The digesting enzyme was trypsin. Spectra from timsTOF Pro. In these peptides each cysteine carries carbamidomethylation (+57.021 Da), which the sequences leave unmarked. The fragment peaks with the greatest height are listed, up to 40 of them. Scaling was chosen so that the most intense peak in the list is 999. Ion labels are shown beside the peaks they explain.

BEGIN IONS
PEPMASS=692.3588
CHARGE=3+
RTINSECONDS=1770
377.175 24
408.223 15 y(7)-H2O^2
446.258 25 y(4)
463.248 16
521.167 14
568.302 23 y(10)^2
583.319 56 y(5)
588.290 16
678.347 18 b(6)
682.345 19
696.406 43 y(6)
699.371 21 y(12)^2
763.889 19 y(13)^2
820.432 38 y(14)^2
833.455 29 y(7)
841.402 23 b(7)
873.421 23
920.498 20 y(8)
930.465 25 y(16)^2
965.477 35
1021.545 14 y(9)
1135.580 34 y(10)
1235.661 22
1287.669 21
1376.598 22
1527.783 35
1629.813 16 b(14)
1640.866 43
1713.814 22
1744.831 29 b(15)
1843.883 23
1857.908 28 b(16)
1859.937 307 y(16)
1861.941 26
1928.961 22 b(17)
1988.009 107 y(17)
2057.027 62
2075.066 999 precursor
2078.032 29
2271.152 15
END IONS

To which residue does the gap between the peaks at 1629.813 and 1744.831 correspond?
That is a gap of 115.018, so it matches aspartate (D) (residue mass 115.027).

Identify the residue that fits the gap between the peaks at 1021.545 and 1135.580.
Gap: 114.035 | Match: asparagine (N) | Residue mass: 114.043

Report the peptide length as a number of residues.
The peptide has 18 residues.

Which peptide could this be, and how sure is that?
SKGYLEYVNTSHIHDLAK (0.99)

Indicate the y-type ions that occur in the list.
y4, y5, y6, y7, y8, y9, y10, y12, y13, y14, y16 and y17.

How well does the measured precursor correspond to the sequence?
Compared with the calculated m/z (692.3567), the error amounts to +3.0 ppm.

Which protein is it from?
Quinol:cytochrome C oxidoreductase (BKM63_09195, A0A1J7BWI5), residues 303 to 320 (shared; other genes: 1).